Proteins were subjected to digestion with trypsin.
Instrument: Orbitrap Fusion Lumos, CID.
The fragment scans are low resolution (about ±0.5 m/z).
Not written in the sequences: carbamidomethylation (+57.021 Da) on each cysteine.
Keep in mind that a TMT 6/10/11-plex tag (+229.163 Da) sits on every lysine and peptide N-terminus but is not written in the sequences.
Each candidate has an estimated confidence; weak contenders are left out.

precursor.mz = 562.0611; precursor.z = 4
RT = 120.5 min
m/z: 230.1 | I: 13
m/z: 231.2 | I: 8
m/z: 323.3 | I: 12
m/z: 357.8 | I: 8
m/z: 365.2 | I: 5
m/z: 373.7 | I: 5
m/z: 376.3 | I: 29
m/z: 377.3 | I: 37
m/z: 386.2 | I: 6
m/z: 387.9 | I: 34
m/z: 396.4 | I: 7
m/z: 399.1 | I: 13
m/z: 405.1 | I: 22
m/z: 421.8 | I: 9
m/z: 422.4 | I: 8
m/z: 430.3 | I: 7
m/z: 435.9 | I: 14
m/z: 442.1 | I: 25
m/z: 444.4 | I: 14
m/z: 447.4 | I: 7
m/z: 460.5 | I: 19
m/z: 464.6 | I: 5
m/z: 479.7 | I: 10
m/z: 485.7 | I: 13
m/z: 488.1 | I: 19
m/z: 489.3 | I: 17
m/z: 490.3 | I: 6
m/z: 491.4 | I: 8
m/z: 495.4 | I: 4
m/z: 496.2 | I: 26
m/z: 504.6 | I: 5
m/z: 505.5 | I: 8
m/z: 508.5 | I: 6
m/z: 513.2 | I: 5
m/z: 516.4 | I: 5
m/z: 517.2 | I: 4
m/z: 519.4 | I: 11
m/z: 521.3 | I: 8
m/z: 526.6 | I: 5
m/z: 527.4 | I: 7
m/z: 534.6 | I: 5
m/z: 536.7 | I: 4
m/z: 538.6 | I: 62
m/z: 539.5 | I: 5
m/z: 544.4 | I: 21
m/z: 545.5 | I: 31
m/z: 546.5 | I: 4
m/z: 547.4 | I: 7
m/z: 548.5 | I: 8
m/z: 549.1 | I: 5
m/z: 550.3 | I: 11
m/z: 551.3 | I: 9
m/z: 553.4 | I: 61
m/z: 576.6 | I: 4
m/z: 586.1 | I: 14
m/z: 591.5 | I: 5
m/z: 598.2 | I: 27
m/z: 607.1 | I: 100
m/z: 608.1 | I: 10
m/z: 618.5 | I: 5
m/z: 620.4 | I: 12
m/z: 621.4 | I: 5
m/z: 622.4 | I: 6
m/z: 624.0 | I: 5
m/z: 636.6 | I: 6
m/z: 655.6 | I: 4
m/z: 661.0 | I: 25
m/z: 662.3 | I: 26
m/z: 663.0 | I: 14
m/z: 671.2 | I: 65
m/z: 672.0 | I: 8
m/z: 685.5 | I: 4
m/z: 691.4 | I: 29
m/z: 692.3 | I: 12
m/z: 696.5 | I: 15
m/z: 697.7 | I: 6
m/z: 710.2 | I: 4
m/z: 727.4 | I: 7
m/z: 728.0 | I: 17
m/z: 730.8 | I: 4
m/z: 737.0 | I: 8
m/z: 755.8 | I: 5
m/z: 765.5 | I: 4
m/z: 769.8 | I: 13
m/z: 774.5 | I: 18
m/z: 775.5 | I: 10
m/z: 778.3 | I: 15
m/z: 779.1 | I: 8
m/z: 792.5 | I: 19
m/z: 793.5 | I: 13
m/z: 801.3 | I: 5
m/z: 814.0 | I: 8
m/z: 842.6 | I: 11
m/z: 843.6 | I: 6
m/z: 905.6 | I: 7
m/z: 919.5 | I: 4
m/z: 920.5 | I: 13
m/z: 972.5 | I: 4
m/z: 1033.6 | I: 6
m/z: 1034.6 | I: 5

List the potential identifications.
CVMATLQHTAEEIKR, near certain

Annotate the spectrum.
m/z 323.3: y3++
m/z 387.9: y4++
m/z 405.1: y8+++
m/z 488.1: y6++
m/z 538.6: y7++
m/z 586.1: b8++
m/z 607.1: y8++
m/z 620.4: b3
m/z 621.4: b3 isotope
m/z 671.2: y9++
m/z 691.4: b4
m/z 692.3: b4 isotope
m/z 774.5: y4
m/z 775.5: y4 isotope
m/z 778.3: y11++
m/z 792.5: b5
m/z 905.6: b6
m/z 1033.6: b7
m/z 1034.6: b7 isotope

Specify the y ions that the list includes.
y3, y4, y6, y7, y8, y9 and y11.

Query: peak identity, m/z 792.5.
The peak at m/z 792.5 comes from b5, that is, the first 5 residues (CVMAT), charge 1+.

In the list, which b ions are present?
b3, b4, b5, b6, b7 and b8.